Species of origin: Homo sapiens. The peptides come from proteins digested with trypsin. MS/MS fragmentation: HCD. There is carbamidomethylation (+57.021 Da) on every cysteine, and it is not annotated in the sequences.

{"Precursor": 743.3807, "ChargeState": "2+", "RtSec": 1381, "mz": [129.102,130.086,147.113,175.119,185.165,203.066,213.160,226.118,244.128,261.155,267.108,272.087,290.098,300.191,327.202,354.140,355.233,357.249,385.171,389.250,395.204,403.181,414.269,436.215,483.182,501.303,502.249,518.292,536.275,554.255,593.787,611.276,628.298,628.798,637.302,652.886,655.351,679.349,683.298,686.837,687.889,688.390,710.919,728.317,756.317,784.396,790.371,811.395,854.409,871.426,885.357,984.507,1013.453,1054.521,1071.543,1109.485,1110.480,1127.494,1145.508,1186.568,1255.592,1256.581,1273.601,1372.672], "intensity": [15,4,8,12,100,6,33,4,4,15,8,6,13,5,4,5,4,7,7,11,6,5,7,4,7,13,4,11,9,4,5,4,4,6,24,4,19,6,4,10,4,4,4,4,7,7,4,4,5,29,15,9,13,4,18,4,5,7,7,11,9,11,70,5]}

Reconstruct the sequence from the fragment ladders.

Precursor record: m/z 743.3807 | charge 2+ | neutral mass 1484.747 Da.

The y series is read from the C-terminus and starts from water plus a proton (19.018):
y1 147.113: +128.095 = K
y2 261.155: +114.042 = N
y3 389.250: +128.095 = K
y4 518.292: +129.042 = E
y5 655.351: +137.059 = H
y6 784.396: +129.045 = E
y7 871.426: +87.030 = S
y8 984.507: +113.081 = L/I
y9 1071.543: +87.036 = S
y10 1186.568: +115.025 = D
y11 1273.601: +87.033 = S
y12 1372.672: +99.071 = V
Going from the last y ion to the whole peptide (MH+): 113.08 = L/I

From the N-terminus, the b series, with one proton (1.007) as its origin:
b2 213.160: +212.153 = possibly L/I + V (order not shown)
b3 300.191: +87.031 = S
b5 502.249: +202.058 = possibly A + M, or D + S (order not shown)

Peptide: LVSDSLSEHEKNK | calculated mass: 1484.747 Da. The mass differences alone cannot distinguish L from I.

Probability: 0.99
Explained peaks: 147.113 y1, 261.155 y2, 389.250 y3, 518.292 y4, 655.351 y5, 784.396 y6, 871.426 y7, 436.215 y7^2, 984.507 y8, 1071.543 y9, 536.275 y9^2, 1186.568 y10, 593.787 y10^2, 1273.601 y11, 637.302 y11^2, 1372.672 y12, 686.837 y12^2, 213.160 b2, 300.191 b3, 502.249 b5, 129.102 y1-18, 130.086 y1-17, 244.128 y2-17, 1054.521 y9-17, 1255.592 y11-18, 1256.581 y11-17, 628.298 y11-18^2, 185.165 a2, 203.066 internal SD, 267.108 internal EH, 272.087 internal SDS-18, 290.098 internal SDS, 354.140 internal SEH, 395.204 internal HEK, 403.181 internal SDSL, 483.182 internal SEHE, 628.798 y11-18^2+i